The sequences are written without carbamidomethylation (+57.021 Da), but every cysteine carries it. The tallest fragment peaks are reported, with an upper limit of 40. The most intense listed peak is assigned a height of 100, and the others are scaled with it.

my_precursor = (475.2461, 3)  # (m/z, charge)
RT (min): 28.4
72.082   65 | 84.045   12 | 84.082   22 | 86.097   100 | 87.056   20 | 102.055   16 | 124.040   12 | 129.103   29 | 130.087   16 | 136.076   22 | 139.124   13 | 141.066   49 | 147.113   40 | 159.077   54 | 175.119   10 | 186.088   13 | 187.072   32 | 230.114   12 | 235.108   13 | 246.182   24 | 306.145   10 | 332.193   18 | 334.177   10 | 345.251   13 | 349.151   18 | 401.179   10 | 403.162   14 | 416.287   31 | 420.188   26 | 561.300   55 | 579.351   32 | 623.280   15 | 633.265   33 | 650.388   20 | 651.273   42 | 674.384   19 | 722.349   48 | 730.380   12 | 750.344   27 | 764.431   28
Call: ERDYSVITQNAK
Reliability: near certain, 99%
Elemental formula: C60H98N18O22
Assignments: 72.082 -> V immonium, 84.045 -> E-H2O immonium, 84.082 -> K-NH3 immonium, 86.097 -> L/I immonium, 87.056 -> N immonium, 102.055 -> a(1), 129.103 -> y(1)-H2O, 130.087 -> y(1)-NH3, 136.076 -> Y immonium, 147.113 -> y(1), 186.088 -> internal-NA, 230.114 -> internal-TQ, 332.193 -> y(3), 401.179 -> b(3), 561.300 -> y(5), 623.280 -> a(5), 633.265 -> b(5)-H2O, 651.273 -> b(5), 674.384 -> y(6), 722.349 -> a(6), 750.344 -> b(6)
Likely also present: GENAYAVVK, charge 2, m/z 475.75; its peaks: 187.072 -> b(2), 246.182 -> y(2), 345.251 -> y(3), 416.287 -> y(4), 579.351 -> y(5), 650.388 -> y(6), 764.431 -> y(7)

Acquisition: Sample conditions: organism: Treponema phagedenis; material: cell pellet. Protein digestion was performed with trypsin. What were the spectra measured on? Q Exactive.